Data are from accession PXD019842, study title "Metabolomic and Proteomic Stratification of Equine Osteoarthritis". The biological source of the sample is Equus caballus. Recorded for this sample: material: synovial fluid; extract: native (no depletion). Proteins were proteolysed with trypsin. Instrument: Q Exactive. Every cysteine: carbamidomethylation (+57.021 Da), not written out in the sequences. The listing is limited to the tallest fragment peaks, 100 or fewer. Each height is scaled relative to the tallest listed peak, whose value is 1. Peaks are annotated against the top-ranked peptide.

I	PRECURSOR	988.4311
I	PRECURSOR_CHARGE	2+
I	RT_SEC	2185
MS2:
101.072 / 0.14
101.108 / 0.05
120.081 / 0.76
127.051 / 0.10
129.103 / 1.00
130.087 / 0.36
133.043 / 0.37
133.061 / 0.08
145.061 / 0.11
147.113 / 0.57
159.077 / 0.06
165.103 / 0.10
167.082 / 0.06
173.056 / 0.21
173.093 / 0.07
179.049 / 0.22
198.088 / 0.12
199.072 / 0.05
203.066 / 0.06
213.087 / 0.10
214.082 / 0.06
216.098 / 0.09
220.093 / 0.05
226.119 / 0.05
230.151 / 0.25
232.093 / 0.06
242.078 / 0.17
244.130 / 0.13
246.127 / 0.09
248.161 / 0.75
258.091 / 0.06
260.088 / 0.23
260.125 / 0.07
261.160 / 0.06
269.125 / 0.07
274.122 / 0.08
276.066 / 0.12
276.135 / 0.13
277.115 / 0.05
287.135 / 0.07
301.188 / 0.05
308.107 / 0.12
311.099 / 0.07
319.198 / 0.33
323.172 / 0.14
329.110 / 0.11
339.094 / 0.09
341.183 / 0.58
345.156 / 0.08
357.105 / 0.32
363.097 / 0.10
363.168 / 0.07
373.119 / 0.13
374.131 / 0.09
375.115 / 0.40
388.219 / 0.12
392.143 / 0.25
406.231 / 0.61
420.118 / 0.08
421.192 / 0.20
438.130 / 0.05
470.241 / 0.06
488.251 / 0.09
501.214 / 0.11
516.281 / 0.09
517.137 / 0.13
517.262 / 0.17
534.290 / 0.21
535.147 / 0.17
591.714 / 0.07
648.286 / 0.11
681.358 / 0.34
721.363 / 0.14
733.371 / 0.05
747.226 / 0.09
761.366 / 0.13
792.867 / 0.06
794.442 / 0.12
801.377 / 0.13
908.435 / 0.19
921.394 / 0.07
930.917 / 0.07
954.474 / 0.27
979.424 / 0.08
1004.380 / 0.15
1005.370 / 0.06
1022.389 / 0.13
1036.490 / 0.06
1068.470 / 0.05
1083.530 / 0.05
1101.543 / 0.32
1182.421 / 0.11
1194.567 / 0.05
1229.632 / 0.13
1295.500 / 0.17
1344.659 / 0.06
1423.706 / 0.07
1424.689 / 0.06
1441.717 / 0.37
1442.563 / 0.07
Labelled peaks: 101.072 (Q immonium), 101.108 (K immonium), 120.081 (F immonium), 129.103 (y1-H2O), 130.087 (y1-NH3), 133.043 (C(cam) immonium), 145.061 (a2), 147.113 (y1), 159.077 (SA internal), 173.056 (b2), 173.093 (AT internal), 198.088 (QS-H2O internal), 203.066 (SD internal), 213.087 (PD internal), 216.098 (QS internal), 230.151 (y2-H2O), 232.093 (a3), 242.078 (b3-H2O), 244.130 (DK internal), 246.127 (CL-CO internal), 248.161 (y2), 258.091 (CP internal), 260.088 (b3), 260.125 (SAT internal), 261.160 (LF internal), 269.125 (QSA-H2O internal), 274.122 (CL internal), 276.066 (DC internal), 276.135 (FQ internal), 287.135 (QSA internal), 301.188 (y3-H2O), 308.107 (FC internal), 319.198 (y3), 341.183 (PDK internal), 345.156 (FQS-H2O internal), 357.105 (b4-H2O), 363.097 (SDC internal), 363.168 (FQS internal), 373.119 (DCP internal), 375.115 (b4), 388.219 (y4-H2O), 406.231 (y4), 420.118 (GSDC internal), 421.192 (FCL internal), 488.251 (PDKF internal), 501.214 (CPDK internal), 516.281 (y5-H2O), 517.137 (b5-H2O), 517.262 (y5-NH3), 534.290 (y5), 535.147 (b5), 591.714 (b10++), 648.286 (PDKFC internal), 681.358 (y6), 721.363 (y12++), 747.226 (b7), 761.366 (PDKFCL internal), 792.867 (y13-NH3++), 794.442 (y7), 801.377 (y13++), 930.917 (y16++), 954.474 (y8), 979.424 (p-H2O++), 1004.380 (b9-H2O), 1005.370 (b9-NH3), 1022.389 (b9), 1083.530 (y9-H2O), 1101.543 (y9), 1182.421 (b10), 1229.632 (y10), 1295.500 (b11), 1344.659 (y11), 1423.706 (y12-H2O), 1424.689 (y12-NH3), 1441.717 (y12), 1442.563 (b12)
Possible sequences:
* N(+0.98)GSDCPDKFCLFQSATK	99%
PTMs: deamidation on N1
Cleavages seen: 16 of 16
Protein match: Transferrin (O97677)
Residues: 6-22
Taxon: Equus caballus